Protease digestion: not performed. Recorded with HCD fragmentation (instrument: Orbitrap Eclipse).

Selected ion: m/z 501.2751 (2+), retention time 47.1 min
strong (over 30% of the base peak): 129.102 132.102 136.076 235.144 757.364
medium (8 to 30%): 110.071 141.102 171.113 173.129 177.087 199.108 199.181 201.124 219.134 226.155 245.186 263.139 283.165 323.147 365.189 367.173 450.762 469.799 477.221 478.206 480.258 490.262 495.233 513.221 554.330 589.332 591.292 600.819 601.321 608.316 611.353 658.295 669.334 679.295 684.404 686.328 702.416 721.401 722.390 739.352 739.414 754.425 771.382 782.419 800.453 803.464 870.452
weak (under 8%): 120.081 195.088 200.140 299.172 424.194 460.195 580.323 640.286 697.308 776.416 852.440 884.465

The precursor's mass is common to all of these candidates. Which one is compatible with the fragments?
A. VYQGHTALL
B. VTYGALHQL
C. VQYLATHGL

A; VYQGHTALL. In terms of matched b and y ions, the counts are 9 for A, 3 for B and 3 for C.

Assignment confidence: 99%
Fragment matches: 235.144 = a2 | 136.076 = imm Y | 132.102 = y1 | 757.364 = b7 | 110.071 = imm H | 739.352 = b7-H2O | 263.139 = b2 | 245.186 = y2 | 722.390 = y7-NH3 | 721.401 = y7-H2O | 870.452 = b8 | 739.414 = y7 | 611.353 = y6 | 554.330 = y5 | 367.173 = int. GHTA | 686.328 = b6 | 323.147 = int. QGH | 884.465 = y8-H2O | 195.088 = int. GH | 424.194 = int. QGHT | 852.440 = b8-H2O